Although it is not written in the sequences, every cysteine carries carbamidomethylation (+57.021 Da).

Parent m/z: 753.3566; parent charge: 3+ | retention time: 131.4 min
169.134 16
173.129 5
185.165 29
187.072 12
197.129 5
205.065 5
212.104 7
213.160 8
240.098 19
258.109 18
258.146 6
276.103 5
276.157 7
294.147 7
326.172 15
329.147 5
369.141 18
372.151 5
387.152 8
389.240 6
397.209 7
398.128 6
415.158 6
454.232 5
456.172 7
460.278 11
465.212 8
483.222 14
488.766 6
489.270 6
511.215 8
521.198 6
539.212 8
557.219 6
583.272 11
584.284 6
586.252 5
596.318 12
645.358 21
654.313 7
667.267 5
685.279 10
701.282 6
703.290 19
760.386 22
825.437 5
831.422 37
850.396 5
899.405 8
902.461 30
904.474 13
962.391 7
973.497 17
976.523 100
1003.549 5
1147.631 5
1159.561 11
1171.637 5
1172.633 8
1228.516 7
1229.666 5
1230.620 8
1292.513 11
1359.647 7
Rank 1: EQESTQPVEAGEAAADGQAIEK, fairly confident, 90%
Modified residues: none; Molecular formula: C92H148N26O40; Error: +5.9 ppm; Cleavages seen: 13 of 21; Measured neutral mass: 2257.048 Da; Order taken from the database: E1-Q2, S4-Q6, P7-V8, E9-A10, G11-E12, G17-Q18, E21-K22
Marked peaks:
| m/z | ion |
|---|---|
| 831.422 | y(8) |
| 902.461 | y(9) |
| 760.386 | y(7) |
| 645.358 | y(6) |
| 240.098 | b(2)-18 |
| 703.290 | b(6) |
| 369.141 | b(3)-18 |
| 258.109 | b(2) |
| 973.497 | y(10) |
| 169.134 | PV-28 internal |
| 326.172 | PVE internal |
| 187.072 | GE internal |
| 1159.561 | y(12) |
| 583.272 | PVEAGE internal |
| 460.278 | y(4) |
| 685.279 | b(6)-18 |
| 387.152 | b(3) |
| 899.405 | b(8) |
| 276.157 | y(2) |
| 397.209 | PVEA internal |
| 456.172 | b(4)-18 |
| 1359.647 | y(14) |
| 557.219 | b(5)-18 |
| 258.146 | y(2)-18 |
| 389.240 | y(3) |
| 329.147 | AGEA internal |
| 197.129 | PV internal |
| 372.151 | ADGQ internal |
| 454.232 | QPVE internal |
Likely also present: LVDSQNFDEYM(ox)K, charge 2, m/z 752.83; its peaks: b(2) 213.160, y(2) 294.147, y(4) 586.252, y(5) 701.282, y(7) 962.391, y(10) 1292.513

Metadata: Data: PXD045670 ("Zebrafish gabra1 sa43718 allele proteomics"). The biological material was derived from Danio rerio. Recorded for this sample: material: whole brain homogenate. The digest was prepared with trypsin. Acquisition was done on Q Exactive.